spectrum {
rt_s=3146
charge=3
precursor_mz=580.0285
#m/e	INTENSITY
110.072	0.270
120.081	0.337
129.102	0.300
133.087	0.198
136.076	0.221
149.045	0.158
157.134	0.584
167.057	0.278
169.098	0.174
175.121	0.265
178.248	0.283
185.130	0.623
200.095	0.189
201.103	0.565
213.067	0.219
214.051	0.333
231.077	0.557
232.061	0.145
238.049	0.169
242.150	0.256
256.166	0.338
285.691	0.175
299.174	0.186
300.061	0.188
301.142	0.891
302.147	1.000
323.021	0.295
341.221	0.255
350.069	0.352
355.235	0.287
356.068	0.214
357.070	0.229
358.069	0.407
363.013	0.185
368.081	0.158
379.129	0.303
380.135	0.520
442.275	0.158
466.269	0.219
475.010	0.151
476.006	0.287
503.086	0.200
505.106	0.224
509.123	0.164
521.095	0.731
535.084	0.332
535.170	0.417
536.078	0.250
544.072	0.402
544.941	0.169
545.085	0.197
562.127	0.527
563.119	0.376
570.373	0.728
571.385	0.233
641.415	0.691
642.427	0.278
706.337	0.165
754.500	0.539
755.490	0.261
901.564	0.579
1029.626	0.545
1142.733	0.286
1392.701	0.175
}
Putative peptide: LAAVQLLQFLAPK[Carbamidomethyl]IR
Reliability: favoured, 70%
Not ruled out: something else (outside chance, 30%)
Observed mass: 1737.064 Da
Assigned peaks:
imm(F): 120.081
a2: 157.134
y1: 175.121
b2: 185.130
int. AAV: 242.150
b3: 256.166
y4++: 285.691
int. AVQ: 299.174
int. VQL: 341.221
b4: 355.235
b5-NH3: 466.269
y4: 570.373
y5: 641.415
y6: 754.500
y7: 901.564
y8: 1029.626

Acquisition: Sample species: Homo sapiens. The study maps post-translational modification sites of the transcriptional repressor BCL6 and identifies its interacting proteins. BCL6 immunocomplexes were separated by gel, and the BCL6 band was excised and analysed by mass spectrometry. BCL6 immunoprecipitation, gel band excision, in-gel trypsin digestion; LC-MS/MS on Orbitrap Fusion Lumos. Sample conditions: material: BCL6 immunocomplex gel band; extract: BCL6 immunoprecipitation, in-gel trypsin digest; treatment: bait: BCL6. The proteins underwent trypsin digestion. Peptides were fragmented with HCD and the spectra were recorded on Orbitrap Fusion Lumos.